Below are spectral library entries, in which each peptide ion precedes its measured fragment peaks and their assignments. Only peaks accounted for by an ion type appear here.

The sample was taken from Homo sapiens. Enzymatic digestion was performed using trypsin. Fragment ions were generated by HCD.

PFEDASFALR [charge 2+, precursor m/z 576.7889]
84.045 126 imm(E-H2O)
86.097 924 imm(L/I)
102.056 122 imm(E)
112.088 52 imm(R-NH3)
120.081 482 imm(F)
175.120 288 y1
217.134 999 a2
245.129 385 b2
249.124 71 int FE-CO
277.119 61 int FE
374.172 92 b3
489.200 70 b4
593.343 155 y5
664.379 352 y6
779.407 337 y7
890.439 60 y8-H2O
908.449 600 y8
1055.518 376 y9
How sure: 99%

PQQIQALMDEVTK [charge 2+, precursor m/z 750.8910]
129.103 195 y1-H2O
130.087 98 y1-NH3
147.113 199 y1
198.124 262 a2
226.119 999 b2
242.150 83 int QI
248.161 336 y2
257.125 87 int QQ
337.150 75 b3-NH3
347.230 130 y3
354.178 894 b3
439.268 96 a4
467.262 226 b4
476.273 194 y4
591.300 137 y5
595.322 98 b5
666.359 103 b6
693.359 180 y12-H2O++
722.340 245 y6
742.377 121 p-NH3++
835.423 270 y7
906.463 376 y8
1017.495 275 y9-NH3
1034.521 368 y9
1147.602 301 y10
1258.635 166 y11-NH3
1275.664 303 y11
How sure: 99%